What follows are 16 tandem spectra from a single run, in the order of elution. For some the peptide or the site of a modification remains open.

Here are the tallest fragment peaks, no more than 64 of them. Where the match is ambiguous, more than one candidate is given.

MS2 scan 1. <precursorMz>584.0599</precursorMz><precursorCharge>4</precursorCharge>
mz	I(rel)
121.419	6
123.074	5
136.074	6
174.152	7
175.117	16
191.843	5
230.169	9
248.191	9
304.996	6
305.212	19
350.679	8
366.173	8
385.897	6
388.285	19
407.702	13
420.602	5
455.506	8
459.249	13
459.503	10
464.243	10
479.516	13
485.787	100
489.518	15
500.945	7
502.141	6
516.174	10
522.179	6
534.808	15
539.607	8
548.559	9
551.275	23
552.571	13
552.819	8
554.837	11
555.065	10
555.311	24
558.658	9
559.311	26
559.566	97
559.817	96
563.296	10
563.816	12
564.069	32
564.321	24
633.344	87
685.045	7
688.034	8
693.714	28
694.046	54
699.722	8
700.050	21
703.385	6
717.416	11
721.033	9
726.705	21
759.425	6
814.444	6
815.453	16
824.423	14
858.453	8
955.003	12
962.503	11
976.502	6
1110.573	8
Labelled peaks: 717.416 -> y3, 485.787 -> y5(2+), 563.296 -> b2, 350.679 -> b3(2+), 407.702 -> b5(2+), 464.243 -> b6(2+), 539.607 -> b11(3+), 633.344 -> b9-98(2+), 559.566 -> p-98(4+), 305.212 -> tag ion, 559.817 -> p-98(4+) 13C
Proposed sequence: [+304.2071]-EEHGGLIRS[+79.9663]PRHEK[+304.2071] (high)
Formula: C85[13C]14H164N27[15N]4O31P | Error: -8.3 ppm

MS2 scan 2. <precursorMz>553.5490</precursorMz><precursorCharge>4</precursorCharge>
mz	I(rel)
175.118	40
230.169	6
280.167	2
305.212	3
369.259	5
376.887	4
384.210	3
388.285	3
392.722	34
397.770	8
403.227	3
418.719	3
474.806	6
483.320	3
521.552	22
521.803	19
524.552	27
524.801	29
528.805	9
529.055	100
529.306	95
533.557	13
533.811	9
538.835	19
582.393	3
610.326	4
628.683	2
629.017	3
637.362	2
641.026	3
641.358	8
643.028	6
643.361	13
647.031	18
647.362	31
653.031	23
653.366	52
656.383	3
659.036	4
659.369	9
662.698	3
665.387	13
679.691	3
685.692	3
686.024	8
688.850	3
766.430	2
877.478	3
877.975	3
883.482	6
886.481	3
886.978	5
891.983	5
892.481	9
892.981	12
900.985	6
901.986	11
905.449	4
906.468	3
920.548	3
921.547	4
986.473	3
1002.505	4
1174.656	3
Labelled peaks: 175.118 -> y1, 403.227 -> y3, 280.167 -> y4(2+), 392.722 -> y6(2+), 369.259 -> b1(2+), 397.770 -> b2(2+), 474.806 -> b4(2+), 538.835 -> b5(2+), 679.691 -> b13(3+), 766.430 -> y6-18, 384.210 -> y6-17(2+), 688.850 -> y13-98(2+), 665.387 -> b8-98(2+), 529.055 -> p-98(4+), 610.326 -> internal PQRLD, 305.212 -> tag ion, 529.306 -> p-98(4+) 13C
Proposed sequence: [+304.2071]-K[+304.2071]GPGQPSS[+79.9663]PQRLDR (moderate) / [+304.2071]-K[+304.2071]GPGQPS[+79.9663]SPQRLDR (very low)

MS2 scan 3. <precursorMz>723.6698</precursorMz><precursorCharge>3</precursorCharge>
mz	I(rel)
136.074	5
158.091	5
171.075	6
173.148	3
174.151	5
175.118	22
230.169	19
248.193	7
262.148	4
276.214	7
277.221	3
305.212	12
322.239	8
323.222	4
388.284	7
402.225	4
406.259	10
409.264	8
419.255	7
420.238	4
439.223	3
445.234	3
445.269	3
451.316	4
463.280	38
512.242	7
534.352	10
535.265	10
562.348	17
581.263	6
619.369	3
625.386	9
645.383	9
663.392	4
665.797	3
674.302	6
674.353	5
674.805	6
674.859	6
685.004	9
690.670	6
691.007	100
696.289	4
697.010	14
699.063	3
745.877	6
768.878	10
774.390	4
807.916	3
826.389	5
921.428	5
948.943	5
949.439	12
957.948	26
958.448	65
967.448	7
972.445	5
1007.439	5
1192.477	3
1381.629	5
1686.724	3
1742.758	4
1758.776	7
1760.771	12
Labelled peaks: 175.118 -> y1, 262.148 -> y2, 512.242 -> y4, 420.238 -> b1, 535.265 -> b2, 745.877 -> b8(2+), 158.091 -> y1-17, 581.263 -> y5-98, 696.289 -> y6-98, 768.878 -> y11-98(2+), 826.389 -> y12-98(2+), 948.943 -> b12-98(2+), 691.007 -> p-98(3+), 136.074 -> imm(Y), 305.212 -> tag ion, 949.439 -> b12-98(2+) 13C
Proposed sequence: [+304.2071]-DDGYSTK[+304.2071]DS[+79.9663]YSSR (high)
Formula: C76[13C]14H140N19[15N]4O36P | Error: -2.0 ppm

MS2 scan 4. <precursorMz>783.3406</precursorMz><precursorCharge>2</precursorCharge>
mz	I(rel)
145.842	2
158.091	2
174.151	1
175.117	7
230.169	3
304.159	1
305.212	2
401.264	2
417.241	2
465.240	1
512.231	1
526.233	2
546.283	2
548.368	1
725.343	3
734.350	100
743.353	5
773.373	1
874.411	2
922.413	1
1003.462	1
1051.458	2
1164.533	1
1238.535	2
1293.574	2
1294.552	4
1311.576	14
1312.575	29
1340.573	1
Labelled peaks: 175.117 -> y1, 304.159 -> y2, 417.241 -> y3, 546.283 -> y4, 465.240 -> b1, 158.091 -> y1-17, 773.373 -> y7-98, 874.411 -> y8-98, 1003.462 -> y9-98, 922.413 -> b6-98, 1051.458 -> b7-98, 1164.533 -> b8-98, 1293.574 -> b9-98, 734.350 -> p-98(2+), 305.212 -> tag ion
Proposed sequence: [+304.2071]-C[+57.0215]ETSAS[+79.9663]ELER (low) / [+304.2071]-C[+57.0215]ETS[+79.9663]ASELER (low)

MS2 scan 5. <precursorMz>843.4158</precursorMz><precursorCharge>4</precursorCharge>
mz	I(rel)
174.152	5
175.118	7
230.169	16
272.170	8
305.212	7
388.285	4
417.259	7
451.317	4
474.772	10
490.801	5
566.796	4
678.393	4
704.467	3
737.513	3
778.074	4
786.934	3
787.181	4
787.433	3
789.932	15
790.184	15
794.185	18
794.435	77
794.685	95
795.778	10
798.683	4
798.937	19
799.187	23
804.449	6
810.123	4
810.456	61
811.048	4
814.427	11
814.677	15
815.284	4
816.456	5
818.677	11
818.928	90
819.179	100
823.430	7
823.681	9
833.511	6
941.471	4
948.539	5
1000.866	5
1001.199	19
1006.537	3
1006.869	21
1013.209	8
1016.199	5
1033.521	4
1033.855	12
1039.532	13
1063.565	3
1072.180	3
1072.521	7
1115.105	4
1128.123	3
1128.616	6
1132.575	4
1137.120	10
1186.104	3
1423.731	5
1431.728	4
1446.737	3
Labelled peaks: 175.118 -> y1, 272.170 -> y2, 704.467 -> y3, 833.511 -> y4, 417.259 -> y4(2+), 948.539 -> y5, 474.772 -> y5(2+), 1063.565 -> y6, 737.513 -> b1, 1132.575 -> y7-98, 566.796 -> y7-98(2+), 490.801 -> b4-98(2+), 818.928 -> p-98(4+), 305.212 -> tag ion, 819.179 -> p-98(4+) 13C
Proposed sequence: [+304.2071]-K[+304.2071]S[+79.9663]SSISEEK[+304.2071]GDS[+79.9663]DDEK[+304.2071]PR (very low) / [+304.2071]-K[+304.2071]SSS[+79.9663]ISEEK[+304.2071]GDS[+79.9663]DDEK[+304.2071]PR (very low) / [+304.2071]-K[+304.2071]SS[+79.9663]SISEEK[+304.2071]GDS[+79.9663]DDEK[+304.2071]PR (very low)

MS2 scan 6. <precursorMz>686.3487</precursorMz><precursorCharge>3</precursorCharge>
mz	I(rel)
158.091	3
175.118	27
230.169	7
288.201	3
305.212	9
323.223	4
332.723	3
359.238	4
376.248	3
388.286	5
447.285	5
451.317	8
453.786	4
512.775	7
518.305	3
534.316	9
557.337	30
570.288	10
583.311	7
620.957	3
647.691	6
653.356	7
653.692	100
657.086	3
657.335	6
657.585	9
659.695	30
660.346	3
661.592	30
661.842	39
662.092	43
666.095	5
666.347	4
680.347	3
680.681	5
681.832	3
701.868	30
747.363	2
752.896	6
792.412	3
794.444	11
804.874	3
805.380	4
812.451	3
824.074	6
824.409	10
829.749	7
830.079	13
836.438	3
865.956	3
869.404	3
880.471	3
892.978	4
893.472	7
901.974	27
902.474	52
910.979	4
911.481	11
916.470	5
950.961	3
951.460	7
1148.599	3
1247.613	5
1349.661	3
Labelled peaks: 175.118 -> y1, 288.201 -> y2, 359.238 -> y3, 557.337 -> y5, 376.248 -> b1, 447.285 -> b2, 534.316 -> b3, 583.311 -> b8(2+), 158.091 -> y1-17, 792.412 -> y15-98(2+), 1148.599 -> b8-17, 701.868 -> b11-98(2+), 836.438 -> b14-98(2+), 892.978 -> b15-98(2+), 653.692 -> p-98(3+), 680.347 -> p-18(3+), 680.681 -> p-17(3+), 305.212 -> tag ion, 893.472 -> b15-98(2+) 13C
Proposed sequence: [+304.2071]-AASPYSQRPAS[+79.9663]PTAIR (high) / [+304.2071]-AASPYS[+79.9663]QRPASPTAIR (very low)
Formula: C80[13C]7H143N24[15N]2O29P | Error: -9.0 ppm

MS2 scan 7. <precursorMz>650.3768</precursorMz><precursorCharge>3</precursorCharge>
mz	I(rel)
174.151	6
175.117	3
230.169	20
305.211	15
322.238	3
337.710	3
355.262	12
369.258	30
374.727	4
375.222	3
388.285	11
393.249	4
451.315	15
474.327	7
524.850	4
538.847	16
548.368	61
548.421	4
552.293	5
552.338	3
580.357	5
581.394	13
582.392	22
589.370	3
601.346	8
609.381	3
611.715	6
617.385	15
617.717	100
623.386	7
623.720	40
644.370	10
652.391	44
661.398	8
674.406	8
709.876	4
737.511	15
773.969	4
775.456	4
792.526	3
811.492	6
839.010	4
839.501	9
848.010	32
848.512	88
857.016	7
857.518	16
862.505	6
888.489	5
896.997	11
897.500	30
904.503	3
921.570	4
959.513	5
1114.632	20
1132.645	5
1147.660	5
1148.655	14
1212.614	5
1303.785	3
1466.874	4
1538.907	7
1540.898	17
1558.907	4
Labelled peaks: 451.315 -> y1, 548.368 -> y2, 1212.614 -> y8, 737.511 -> b1, 369.258 -> b1(2+), 474.327 -> b3(2+), 538.847 -> b4(2+), 589.370 -> b5(2+), 617.385 -> y3-98, 674.406 -> y4-98, 337.710 -> y4-98(2+), 775.456 -> y5-98, 904.503 -> y6-98, 1114.632 -> y8-98, 1303.785 -> b7-98, 652.391 -> b7-98(2+), 617.717 -> p-98(3+), 644.370 -> p-18(3+), 305.211 -> tag ion
Proposed sequence: [+304.2071]-K[+304.2071]PIETGS[+79.9663]PK[+304.2071] (very high)
Formula: C66[13C]21H149N14[15N]6O26P | Error: -6.7 ppm

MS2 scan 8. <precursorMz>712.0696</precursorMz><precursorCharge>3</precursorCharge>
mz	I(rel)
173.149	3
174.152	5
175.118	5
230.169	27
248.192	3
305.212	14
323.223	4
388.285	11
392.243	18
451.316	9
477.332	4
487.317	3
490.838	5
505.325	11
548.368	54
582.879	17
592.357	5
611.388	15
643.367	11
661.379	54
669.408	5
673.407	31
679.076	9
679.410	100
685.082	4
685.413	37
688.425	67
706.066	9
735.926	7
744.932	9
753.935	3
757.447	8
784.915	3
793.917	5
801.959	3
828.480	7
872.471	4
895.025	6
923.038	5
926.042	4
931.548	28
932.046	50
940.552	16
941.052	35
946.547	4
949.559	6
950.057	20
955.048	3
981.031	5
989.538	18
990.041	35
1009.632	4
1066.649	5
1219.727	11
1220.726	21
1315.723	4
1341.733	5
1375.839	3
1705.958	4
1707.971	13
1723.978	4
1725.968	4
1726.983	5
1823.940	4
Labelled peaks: 451.316 -> y1, 548.368 -> y2, 490.838 -> y3(2+), 582.879 -> y5(2+), 611.388 -> y6(2+), 1375.839 -> y8, 688.425 -> y8(2+), 392.243 -> b1, 505.325 -> b2, 592.357 -> b3, 793.917 -> b10(2+), 487.317 -> b2-18, 661.379 -> b4-98, 872.471 -> b7-98, 744.932 -> b10-98(2+), 784.915 -> b10-18(2+), 477.332 -> a2, 679.410 -> p-98(3+), 706.066 -> p-18(3+), 828.480 -> internal PGGPSK[+304.2071], 305.212 -> tag ion
Proposed sequence: [+304.2071]-SLSS[+79.9663]PGGPSK[+304.2071]PK[+304.2071] (very high)
Formula: C73[13C]21H160N17[15N]6O29P | Error: -6.9 ppm

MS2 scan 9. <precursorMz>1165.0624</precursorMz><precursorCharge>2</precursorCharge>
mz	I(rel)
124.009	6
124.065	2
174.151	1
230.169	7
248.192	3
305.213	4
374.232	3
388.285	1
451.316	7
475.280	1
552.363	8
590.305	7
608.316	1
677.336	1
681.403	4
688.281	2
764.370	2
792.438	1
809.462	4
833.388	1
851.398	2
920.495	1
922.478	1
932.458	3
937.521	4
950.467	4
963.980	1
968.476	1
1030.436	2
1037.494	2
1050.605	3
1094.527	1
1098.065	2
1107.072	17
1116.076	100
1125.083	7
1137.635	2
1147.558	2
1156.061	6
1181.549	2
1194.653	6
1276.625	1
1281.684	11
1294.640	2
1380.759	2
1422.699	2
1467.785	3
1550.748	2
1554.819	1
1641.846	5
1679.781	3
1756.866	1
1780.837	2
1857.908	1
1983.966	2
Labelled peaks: 451.316 -> y1, 552.363 -> y2, 681.403 -> y3, 809.462 -> y4, 937.521 -> y5, 1050.605 -> y6, 1137.635 -> y7, 1194.653 -> y8, 1281.684 -> y9, 1380.759 -> y10, 1467.785 -> y11, 1554.819 -> y12, 1641.846 -> y13, 1756.866 -> y14, 1857.908 -> y15, 688.281 -> b3, 792.438 -> y4-17, 920.495 -> y5-17, 475.280 -> b2-98, 590.305 -> b3-98, 677.336 -> b4-98, 764.370 -> b5-98, 851.398 -> b6-98, 950.467 -> b7-98, 1030.436 -> b7-18, 1037.494 -> b8-98, 1094.527 -> b9-98, 1181.549 -> b10-98, 1294.640 -> b11-98, 1422.699 -> b12-98, 1550.748 -> b13-98, 1679.781 -> b14-98, 1780.837 -> b15-98, 1116.076 -> p-98(2+), 1156.061 -> p-18(2+), 305.213 -> tag ion
Proposed sequence: [+304.2071]-S[+79.9663]TDSSSVSGSLQQETK[+304.2071] (very high)
Formula: C80[13C]14H160N21[15N]4O40P | Error: -10.3 ppm

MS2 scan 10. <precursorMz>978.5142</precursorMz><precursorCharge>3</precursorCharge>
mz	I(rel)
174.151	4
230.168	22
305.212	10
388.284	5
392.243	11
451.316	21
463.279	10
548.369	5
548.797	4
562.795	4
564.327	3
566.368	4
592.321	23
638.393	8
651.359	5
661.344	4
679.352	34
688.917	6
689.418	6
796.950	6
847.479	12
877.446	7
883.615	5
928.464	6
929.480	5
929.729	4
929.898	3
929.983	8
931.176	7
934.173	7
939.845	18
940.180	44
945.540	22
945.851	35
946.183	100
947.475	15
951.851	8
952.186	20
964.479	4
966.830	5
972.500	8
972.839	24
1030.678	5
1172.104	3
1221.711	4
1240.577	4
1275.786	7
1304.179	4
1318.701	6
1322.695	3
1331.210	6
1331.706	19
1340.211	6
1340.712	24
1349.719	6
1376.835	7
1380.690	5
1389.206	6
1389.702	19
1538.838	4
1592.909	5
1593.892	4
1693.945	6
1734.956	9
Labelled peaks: 451.316 -> y1, 883.615 -> y2, 1030.678 -> y3, 566.368 -> y4(2+), 1275.786 -> y6, 638.393 -> y6(2+), 1376.835 -> y7, 688.917 -> y7(2+), 1592.909 -> y9, 796.950 -> y9(2+), 1693.945 -> y10, 847.479 -> y10(2+), 945.540 -> y12(2+), 392.243 -> b1, 463.279 -> b2, 592.321 -> b3, 679.352 -> b4, 877.446 -> b6, 1240.577 -> b9, 661.344 -> b4-18, 564.327 -> a3, 651.359 -> a4, 945.851 -> p-98(3+), 972.500 -> p-18(3+), 972.839 -> p-17(3+), 305.212 -> tag ion, 689.418 -> y7(2+) 13C, 946.183 -> p-98(3+) 13C
Proposed sequence: [+304.2071]-SAESPTS[+79.9663]PVTSETGSTFK[+304.2071]K[+304.2071] (very high)
Formula: C106[13C]21H209N24[15N]6O45P | Error: -1.5 ppm

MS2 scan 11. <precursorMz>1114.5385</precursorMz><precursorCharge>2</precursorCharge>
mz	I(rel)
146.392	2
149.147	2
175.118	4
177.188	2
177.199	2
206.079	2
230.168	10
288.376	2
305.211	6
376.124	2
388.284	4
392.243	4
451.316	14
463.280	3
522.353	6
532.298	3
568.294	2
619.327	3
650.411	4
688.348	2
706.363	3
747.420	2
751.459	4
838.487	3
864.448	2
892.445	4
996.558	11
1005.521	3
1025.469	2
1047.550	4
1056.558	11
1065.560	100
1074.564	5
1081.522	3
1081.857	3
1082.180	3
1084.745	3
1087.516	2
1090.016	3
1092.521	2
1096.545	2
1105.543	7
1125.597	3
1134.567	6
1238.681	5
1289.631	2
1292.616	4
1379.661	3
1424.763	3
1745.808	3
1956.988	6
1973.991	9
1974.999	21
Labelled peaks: 451.316 -> y1, 522.353 -> y2, 650.411 -> y3, 751.459 -> y4, 838.487 -> y5, 996.558 -> y7, 1125.597 -> y8, 1238.681 -> y9, 1424.763 -> y10, 392.243 -> b1, 463.280 -> b2, 532.298 -> b3-98, 619.327 -> b4-98, 706.363 -> b5-98, 892.445 -> b6-98, 1005.521 -> b7-98, 1134.567 -> b8-98, 1379.661 -> b11-98, 1065.560 -> p-98(2+), 1105.543 -> p-18(2+), 305.211 -> tag ion
Proposed sequence: [+304.2071]-SAS[+79.9663]SSWLEGTSTQAK[+304.2071] (low) / [+304.2071]-SASS[+79.9663]SWLEGTSTQAK[+304.2071] (very low) / [+304.2071]-SASSS[+79.9663]WLEGTSTQAK[+304.2071] (very low)

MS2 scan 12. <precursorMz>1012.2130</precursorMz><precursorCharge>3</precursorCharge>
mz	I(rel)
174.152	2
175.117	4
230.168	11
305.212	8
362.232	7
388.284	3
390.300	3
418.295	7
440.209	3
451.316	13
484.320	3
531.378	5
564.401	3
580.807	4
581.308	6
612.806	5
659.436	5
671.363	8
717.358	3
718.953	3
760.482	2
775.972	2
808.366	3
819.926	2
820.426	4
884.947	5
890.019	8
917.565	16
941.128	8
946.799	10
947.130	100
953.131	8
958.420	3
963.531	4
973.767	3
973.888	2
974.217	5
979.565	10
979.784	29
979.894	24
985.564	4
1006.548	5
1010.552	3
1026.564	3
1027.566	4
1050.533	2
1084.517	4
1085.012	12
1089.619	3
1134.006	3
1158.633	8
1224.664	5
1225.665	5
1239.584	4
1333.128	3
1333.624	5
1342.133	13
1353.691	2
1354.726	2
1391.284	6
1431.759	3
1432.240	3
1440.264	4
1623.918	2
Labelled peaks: 451.316 -> y1, 564.401 -> y2, 917.565 -> y5, 718.953 -> y7(2+), 775.972 -> y8(2+), 890.019 -> y10(2+), 418.295 -> b1, 531.378 -> b2, 659.436 -> b3, 760.482 -> b4, 1089.619 -> b7, 1158.633 -> b8-98, 1239.584 -> b8-17, 1010.552 -> b13-98(2+), 1050.533 -> b13-18(2+), 390.300 -> a1, 979.565 -> p-98(3+), 1006.548 -> p-17(3+), 305.212 -> tag ion, 979.894 -> p-98(3+) 13C
Proposed sequence: [+304.2071]-LLQTTNNS[+79.9663]PMNSK[+304.2071]PQQIK[+304.2071] (high)
Formula: C110[13C]21H224N29[15N]6O41PS | Error: -10.9 ppm

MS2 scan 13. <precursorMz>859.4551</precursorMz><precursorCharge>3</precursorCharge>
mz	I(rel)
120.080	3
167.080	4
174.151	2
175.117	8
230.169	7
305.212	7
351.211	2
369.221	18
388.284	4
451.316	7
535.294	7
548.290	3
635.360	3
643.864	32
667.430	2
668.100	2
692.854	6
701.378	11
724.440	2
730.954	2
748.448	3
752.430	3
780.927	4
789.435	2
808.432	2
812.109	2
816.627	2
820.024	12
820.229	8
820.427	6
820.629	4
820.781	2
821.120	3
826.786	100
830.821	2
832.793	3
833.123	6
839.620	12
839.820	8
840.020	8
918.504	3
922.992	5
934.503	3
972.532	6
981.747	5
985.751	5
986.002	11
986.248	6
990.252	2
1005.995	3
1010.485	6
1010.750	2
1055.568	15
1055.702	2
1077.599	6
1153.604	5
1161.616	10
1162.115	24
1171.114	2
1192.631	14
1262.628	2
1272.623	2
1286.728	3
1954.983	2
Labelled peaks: 175.117 -> y1, 369.221 -> y3, 692.854 -> y12(2+), 635.360 -> b4, 748.448 -> b5, 1077.599 -> b8, 1192.631 -> b9, 922.992 -> b15(2+), 972.532 -> b16(2+), 351.211 -> y3-18, 535.294 -> y5-98, 934.503 -> y9-98, 1286.728 -> y12-98, 643.864 -> y12-98(2+), 701.378 -> y13-98(2+), 1005.995 -> y18-18(2+), 1055.568 -> b18-98(2+), 826.786 -> p-98(3+), 305.212 -> tag ion
Proposed sequence: [+304.2071]-SGVSITIDDPVRTAQVPS[+79.9663]PPR (high)
Formula: C102[13C]7H184N29[15N]2O38P | Error: +4.0 ppm

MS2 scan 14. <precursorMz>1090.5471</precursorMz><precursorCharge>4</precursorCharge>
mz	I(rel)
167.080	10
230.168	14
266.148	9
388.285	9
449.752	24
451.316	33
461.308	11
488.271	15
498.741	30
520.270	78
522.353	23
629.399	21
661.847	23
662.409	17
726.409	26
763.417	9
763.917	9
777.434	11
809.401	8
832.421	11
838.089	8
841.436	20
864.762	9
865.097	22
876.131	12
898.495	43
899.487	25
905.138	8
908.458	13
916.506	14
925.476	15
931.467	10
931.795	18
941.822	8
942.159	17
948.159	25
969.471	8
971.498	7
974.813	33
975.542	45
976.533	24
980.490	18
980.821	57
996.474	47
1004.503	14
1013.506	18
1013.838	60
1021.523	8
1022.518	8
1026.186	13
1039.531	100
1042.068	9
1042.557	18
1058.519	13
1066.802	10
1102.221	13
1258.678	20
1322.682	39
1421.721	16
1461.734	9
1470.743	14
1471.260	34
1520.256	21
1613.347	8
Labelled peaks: 451.316 -> y1, 522.353 -> y2, 726.409 -> y4, 461.308 -> b1, 996.474 -> b6, 498.741 -> b6(2+), 763.417 -> b8(2+), 908.458 -> b20(3+), 980.490 -> b22(3+), 1013.506 -> b23(3+), 662.409 -> y4-64, 1021.523 -> y7-17, 629.399 -> b3-98, 898.495 -> b6-98, 449.752 -> b6-98(2+), 763.917 -> b8(2+) 13C, 980.821 -> b22(3+) 13C, 1013.838 -> b23(3+) 13C, 1022.518 -> y7-17 13C
Proposed sequence: [+304.2071]-RVS[+79.9663]GPDPK[+304.2071]PGSNC[+57.0215]SPAQSVLSEVPSVPTNGM[+15.9949]AK[+304.2071] (high)
Formula: C164[13C]21H308N45[15N]6O62PS2 | Error: -14.4 ppm

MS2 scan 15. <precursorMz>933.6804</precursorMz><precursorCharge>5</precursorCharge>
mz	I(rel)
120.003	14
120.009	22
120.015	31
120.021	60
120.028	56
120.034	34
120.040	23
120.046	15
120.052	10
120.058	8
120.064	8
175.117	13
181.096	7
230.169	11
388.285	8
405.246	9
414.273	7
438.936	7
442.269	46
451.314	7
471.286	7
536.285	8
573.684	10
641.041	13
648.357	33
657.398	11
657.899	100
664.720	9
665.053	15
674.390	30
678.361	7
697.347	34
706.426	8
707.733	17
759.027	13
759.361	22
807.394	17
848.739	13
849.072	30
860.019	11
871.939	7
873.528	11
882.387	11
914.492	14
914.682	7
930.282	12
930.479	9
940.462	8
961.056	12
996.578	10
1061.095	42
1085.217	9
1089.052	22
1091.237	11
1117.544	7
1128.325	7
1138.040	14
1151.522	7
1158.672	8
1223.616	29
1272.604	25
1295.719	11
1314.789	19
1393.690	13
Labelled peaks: 175.117 -> y1, 674.390 -> y6, 1393.690 -> y12, 697.347 -> y12(2+), 1138.040 -> y21(2+), 759.027 -> y21(3+), 1272.604 -> y24(2+), 848.739 -> y24(3+), 1117.544 -> y32(3+), 442.269 -> b1, 1314.789 -> b6, 657.899 -> b6(2+), 438.936 -> b6(3+), 706.426 -> b7(2+), 471.286 -> b7(3+), 860.019 -> b10(2+), 573.684 -> b10(3+), 961.056 -> b12(2+), 641.041 -> b12(3+), 996.578 -> b13(2+), 664.720 -> b13(3+), 1061.095 -> b14(2+), 707.733 -> b14(3+), 1091.237 -> b26(3+), 1295.719 -> y12-98, 648.357 -> y12-98(2+), 871.939 -> y17-98(2+), 940.462 -> y18-98(2+), 1089.052 -> y21-98(2+), 1223.616 -> y24-98(2+), 414.273 -> a1, 930.282 -> p-17(5+), 405.246 -> internal PPPL, 536.285 -> internal PPPLM, 873.528 -> internal PELTK[+304.2071], 665.053 -> b13(3+) 13C, 759.361 -> y21(3+) 13C, 849.072 -> y24(3+) 13C, 930.479 -> p-17(5+) 13C
Proposed sequence: [+304.2071]-HPELTK[+304.2071]PPPLMAAEPTAPLSHSASSDPADRLS[+79.9663]PFLAAR (high)
Formula: C192[13C]14H330N51[15N]4O63PS | Error: -9.9 ppm

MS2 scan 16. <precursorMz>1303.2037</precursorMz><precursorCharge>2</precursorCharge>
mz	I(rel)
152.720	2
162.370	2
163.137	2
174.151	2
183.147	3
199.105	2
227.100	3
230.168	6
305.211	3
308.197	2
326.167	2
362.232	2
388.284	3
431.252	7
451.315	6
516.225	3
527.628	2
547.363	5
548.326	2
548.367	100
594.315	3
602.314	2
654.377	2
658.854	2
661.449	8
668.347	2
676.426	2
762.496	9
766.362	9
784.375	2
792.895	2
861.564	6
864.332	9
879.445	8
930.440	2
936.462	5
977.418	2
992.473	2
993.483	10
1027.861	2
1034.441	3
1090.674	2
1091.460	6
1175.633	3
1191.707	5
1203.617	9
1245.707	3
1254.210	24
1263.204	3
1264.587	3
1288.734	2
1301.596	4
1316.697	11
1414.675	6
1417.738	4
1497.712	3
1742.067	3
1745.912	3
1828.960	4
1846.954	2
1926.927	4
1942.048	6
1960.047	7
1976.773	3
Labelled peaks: 451.315 -> y1, 548.367 -> y2, 661.449 -> y3, 762.496 -> y4, 861.564 -> y5, 1090.674 -> y7, 1191.707 -> y8, 1742.067 -> y14, 362.232 -> b1, 864.332 -> b5, 977.418 -> b6, 1034.441 -> b7, 1091.460 -> b8, 1301.596 -> b10, 1414.675 -> b11, 431.252 -> b2-98, 594.315 -> b3-98, 766.362 -> b5-98, 879.445 -> b6-98, 936.462 -> b7-98, 993.483 -> b8-98, 1203.617 -> b10-98, 1316.697 -> b11-98, 1417.738 -> b12-98, 1497.712 -> b12-18, 1745.912 -> b15-98, 1846.954 -> b16-98, 1926.927 -> b16-18, 1960.047 -> b17-98, 1254.210 -> p-98(2+), 654.377 -> internal PIITTQ, 305.211 -> tag ion
Proposed sequence: [+304.2071]-GS[+79.9663]YGDLGGPIITTQVTIPK[+304.2071] (very high)
Formula: C102[13C]14H192N23[15N]4O37P | Error: -5.1 ppm

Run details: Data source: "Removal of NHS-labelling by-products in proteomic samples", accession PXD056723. The study's record names Homo sapiens and Bos taurus. Tryptic digests labelled with TMTpro, quenched/treated with Tris, hydroxylamine or methylamine (or methanol, ammonium hydroxide for protein mix, 3 h); channels pooled and phosphopeptides enriched with magnetic Zr IMAC beads; LC-MS/MS on Orbitrap Ascend. Conditions of this sample: strain: Expi293; material: cell line tryptic peptides; treatment: pooled quench conditions; extract: phosphopeptide enriched (Zr IMAC); pooled channels: Tris, hydroxylamine, methylamine quench. Cleavage enzyme: trypsin. The spectra come from Orbitrap Ascend, and fragmentation was by HCD.